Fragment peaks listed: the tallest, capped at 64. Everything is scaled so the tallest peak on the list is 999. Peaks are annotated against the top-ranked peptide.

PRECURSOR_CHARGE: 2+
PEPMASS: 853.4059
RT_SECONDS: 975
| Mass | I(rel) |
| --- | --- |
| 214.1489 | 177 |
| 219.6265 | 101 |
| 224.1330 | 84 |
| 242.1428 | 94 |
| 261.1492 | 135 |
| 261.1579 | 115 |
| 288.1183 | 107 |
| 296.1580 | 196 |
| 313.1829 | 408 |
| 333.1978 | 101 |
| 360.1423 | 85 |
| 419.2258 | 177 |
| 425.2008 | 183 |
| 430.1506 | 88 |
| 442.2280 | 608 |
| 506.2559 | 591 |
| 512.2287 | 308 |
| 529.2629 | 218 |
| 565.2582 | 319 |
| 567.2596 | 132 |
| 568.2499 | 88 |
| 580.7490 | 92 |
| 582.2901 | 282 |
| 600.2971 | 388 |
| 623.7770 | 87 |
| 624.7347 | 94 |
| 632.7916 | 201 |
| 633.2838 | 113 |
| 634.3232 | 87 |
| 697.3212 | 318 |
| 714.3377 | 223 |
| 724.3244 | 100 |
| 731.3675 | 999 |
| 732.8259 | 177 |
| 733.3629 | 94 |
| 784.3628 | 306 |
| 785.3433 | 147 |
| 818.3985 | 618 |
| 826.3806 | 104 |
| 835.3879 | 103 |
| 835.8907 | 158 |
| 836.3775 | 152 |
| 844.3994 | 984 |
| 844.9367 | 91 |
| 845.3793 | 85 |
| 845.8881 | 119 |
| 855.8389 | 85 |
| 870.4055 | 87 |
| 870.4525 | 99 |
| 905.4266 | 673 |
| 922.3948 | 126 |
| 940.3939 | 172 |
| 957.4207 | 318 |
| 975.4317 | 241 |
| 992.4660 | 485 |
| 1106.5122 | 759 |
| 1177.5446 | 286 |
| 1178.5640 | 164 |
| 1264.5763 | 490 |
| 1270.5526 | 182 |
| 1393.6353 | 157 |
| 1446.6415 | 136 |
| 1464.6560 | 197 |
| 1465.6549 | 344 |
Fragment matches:
261.1579: y3 +GGK
419.2258: y5 +SA
506.2559: y6 +S
634.3232: y7 +Q
731.3675: y8 +P
818.3985: y9 +S
905.4266: y10 +S
992.4660: y11 +S
1106.5122: y12 +N
1177.5446: y13 +A
1264.5763: y14 +S
632.7916: y14++
1393.6353: y15 +E
697.3212: y15++
1464.6560: y16 +A
732.8259: y16++
313.1829: b3 +QIA
442.2280: b4 +E
529.2629: b5 +S
600.2971: b6 +A
714.3377: b7 +N
975.4317: b10 +SSS
623.7770: y14-H2O++
1446.6415: y16-H2O
724.3244: y16-NH3++
296.1580: b3-NH3
425.2008: b4-NH3
512.2287: b5-NH3
582.2901: b6-H2O
784.3628: b8-NH3
870.4055: b9-H2O
957.4207: b10-H2O
1270.5526: b13-NH3
844.3994: p-H2O++
288.1183: int. AES
1465.6549: y16 isotope
Match: QIAESANSSSPQSSAGGK
Match probability: 0.99
PTMs: none; Formula: C67H112N22O30; Calculated monoisotopic mass: 1704.7915 Da; Precursor error: +3.4 ppm; Cleavages seen: 13 of 17; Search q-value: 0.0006; Organism: Homo sapiens; Stretches of unproven order: Q1-I2, S14-A15, G16-K18

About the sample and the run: Sample species: Homo sapiens. Sample conditions: strain: FreeStyle 293-F; material: cells; treatment: biotinylated GCGR antagonist; dose: 1 µM; time: 10 min. Digestion: trypsin.